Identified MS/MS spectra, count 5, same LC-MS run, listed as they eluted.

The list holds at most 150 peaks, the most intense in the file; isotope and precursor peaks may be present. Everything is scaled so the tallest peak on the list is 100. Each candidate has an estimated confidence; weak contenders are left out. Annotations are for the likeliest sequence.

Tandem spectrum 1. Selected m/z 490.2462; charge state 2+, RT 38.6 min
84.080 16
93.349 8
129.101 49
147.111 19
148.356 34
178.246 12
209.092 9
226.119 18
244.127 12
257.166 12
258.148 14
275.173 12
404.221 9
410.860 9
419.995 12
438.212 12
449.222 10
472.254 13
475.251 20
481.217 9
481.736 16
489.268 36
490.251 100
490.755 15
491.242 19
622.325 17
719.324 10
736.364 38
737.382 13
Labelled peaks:
  147.111 y(1) +K
  275.173 y(2) +Q
  404.221 y(3) +E
  475.251 y(4) +A
  622.325 y(5) +F
  736.364 y(6) +N
  244.127 b(2) +DK
  258.148 y(2)-NH3
  719.324 y(6)-NH3
  226.119 b(2)-H2O
  481.736 prec-NH3^2+
  490.251 prec^2+
  84.080 Imm-K-NH3
  490.755 prec^2+ 13C
Potential peptides:
1. DKNFAEQK	99%

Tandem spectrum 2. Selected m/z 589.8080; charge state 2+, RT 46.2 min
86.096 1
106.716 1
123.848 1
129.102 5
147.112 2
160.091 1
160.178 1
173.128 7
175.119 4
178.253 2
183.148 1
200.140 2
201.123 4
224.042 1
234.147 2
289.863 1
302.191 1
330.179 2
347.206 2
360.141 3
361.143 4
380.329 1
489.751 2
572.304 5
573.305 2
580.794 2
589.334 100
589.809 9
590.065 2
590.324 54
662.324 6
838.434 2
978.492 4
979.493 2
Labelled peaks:
  147.112 y(1) +K
  234.147 y(2) +S
  662.324 y(6)
  978.492 y(9) +STK
  489.751 y(9)^2+
  201.123 b(2) +SI
  129.102 y(1)-H2O
  173.128 a(2)
  580.794 prec-H2O^2+
  589.809 prec^2+
  86.096 Imm-L/I
  979.493 y(9) 13C
Potential peptides:
1. SISTKPEAMSK	90%

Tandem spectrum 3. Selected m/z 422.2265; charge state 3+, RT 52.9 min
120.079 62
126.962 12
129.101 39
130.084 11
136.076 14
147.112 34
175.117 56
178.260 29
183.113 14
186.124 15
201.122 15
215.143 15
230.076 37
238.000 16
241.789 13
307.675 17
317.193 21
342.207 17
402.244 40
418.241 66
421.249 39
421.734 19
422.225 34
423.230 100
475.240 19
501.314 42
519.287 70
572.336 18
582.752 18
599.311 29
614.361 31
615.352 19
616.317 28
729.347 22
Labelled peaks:
  175.117 y(1) +R
  317.193 y(3) +AA
  418.241 y(4) +T
  519.287 y(5) +T
  342.207 b(3) +KNV
  599.311 b(5) +QE
  729.347 b(6)-NH3
  422.225 prec^3+
  120.079 Imm-F
Potential peptides:
1. KNVQEFTTAAR	99%

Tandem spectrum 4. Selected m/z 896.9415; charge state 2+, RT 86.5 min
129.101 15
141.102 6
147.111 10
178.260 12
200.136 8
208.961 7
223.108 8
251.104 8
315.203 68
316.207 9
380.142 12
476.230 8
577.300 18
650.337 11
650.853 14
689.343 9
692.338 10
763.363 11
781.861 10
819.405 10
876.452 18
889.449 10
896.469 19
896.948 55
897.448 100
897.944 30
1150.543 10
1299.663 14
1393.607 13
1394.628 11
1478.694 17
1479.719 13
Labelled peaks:
  147.111 y(1) +K
  315.203 y(3) +PA
  577.300 y(5) +FD
  692.338 y(6) +D
  763.363 y(7) +A
  876.452 y(8) +L
  1393.607 y(12)
  200.136 b(2) +KA
  1478.694 b(13)
  129.101 y(1)-H2O
  896.948 prec^2+
  316.207 y(3) 13C
  897.448 prec^2+ 13C
  897.944 prec^2+ 13C2
Potential peptides:
1. KATVDEC[+71.0371]VLADFDPAK	90%

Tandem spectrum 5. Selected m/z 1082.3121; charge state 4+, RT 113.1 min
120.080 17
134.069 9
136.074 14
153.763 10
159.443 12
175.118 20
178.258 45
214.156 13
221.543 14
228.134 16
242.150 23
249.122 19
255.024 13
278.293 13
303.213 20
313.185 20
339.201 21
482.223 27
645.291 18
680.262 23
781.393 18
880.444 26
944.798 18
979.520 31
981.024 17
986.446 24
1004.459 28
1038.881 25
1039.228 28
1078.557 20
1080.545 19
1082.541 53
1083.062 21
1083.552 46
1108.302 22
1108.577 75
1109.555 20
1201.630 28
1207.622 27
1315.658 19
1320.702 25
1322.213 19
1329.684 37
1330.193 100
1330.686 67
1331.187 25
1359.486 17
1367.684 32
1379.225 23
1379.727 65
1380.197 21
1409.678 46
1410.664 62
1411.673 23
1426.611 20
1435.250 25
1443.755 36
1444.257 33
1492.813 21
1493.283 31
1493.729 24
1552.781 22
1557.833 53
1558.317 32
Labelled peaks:
  175.118 y(1) +R
  303.213 y(2) +K
  781.393 y(6)
  880.444 y(7) +V
  979.520 y(8) +V
  1108.577 y(9) +E
  1207.622 y(10) +V
  1320.702 y(11) +I
  1329.684 y(24)^2+
  1379.225 y(25)^2+ +V
  1492.813 y(27)^2+ +VQ
  242.150 b(2) +QL
  313.185 b(3) +A
  1004.459 b(9)
  482.223 b(5)-NH3
  645.291 b(6)-NH3
  986.446 b(9)-H2O
  1552.781 b(14)-NH3
  1380.197 b(26)-H2O^2+
  214.156 a(2)
  339.201 int(PIQ)
  120.080 Imm-F
  136.074 Imm-Y
  1330.193 y(24)^2+ 13C
  1330.686 y(24)^2+ 13C2
  1331.187 y(24)^2+ 13C3
  1379.727 y(25)^2+ 13C
Potential peptides:
1. QLAADYLNDPIQVQVGSLELSASHNITQIVEVVSDFEKR	90%

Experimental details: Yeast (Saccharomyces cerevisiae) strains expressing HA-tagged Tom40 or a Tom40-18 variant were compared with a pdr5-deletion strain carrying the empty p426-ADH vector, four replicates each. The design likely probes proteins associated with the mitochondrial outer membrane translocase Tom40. The sample: organism: Saccharomyces cerevisiae. The digesting enzyme was trypsin. The method of fragmentation was HCD.